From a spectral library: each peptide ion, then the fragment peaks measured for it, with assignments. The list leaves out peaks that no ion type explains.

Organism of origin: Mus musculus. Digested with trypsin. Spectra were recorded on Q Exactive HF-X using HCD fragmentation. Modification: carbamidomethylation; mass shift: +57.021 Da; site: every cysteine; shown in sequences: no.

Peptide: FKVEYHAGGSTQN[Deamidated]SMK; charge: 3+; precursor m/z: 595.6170
110.072 <17> = Imm-H
120.081 <30> = Imm-F
129.103 <100> = y1-H2O
136.076 <25> = Imm-Y
147.113 <16> = y1
276.172 <12> = b2
365.187 <13> = y3
402.705 <11> = b6^2
480.216 <6> = y4
546.594 <7> = y15^3
559.747 <10> = y11^2
641.279 <8> = y12^2
705.807 <7> = y13^2
755.337 <31> = y14^2
819.385 <8> = y15^2
910.396 <18> = y9
981.432 <16> = y10
Conf.: near certain, 98%

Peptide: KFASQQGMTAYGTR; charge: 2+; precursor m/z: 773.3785
101.071 <17> = Imm-Q
120.081 <21> = Imm-F
175.119 <100> = y1
276.170 <30> = b2
333.187 <19> = y3
347.207 <17> = b3
567.290 <15> = y5
668.341 <30> = y6
764.373 <29> = prec-H2O^2
764.865 <57> = prec-NH3^2
856.396 <82> = y8
984.464 <49> = y9
1112.501 <20> = y10
1199.557 <48> = y11
1270.579 <79> = b12
1417.668 <38> = y13
Conf.: near certain, 99%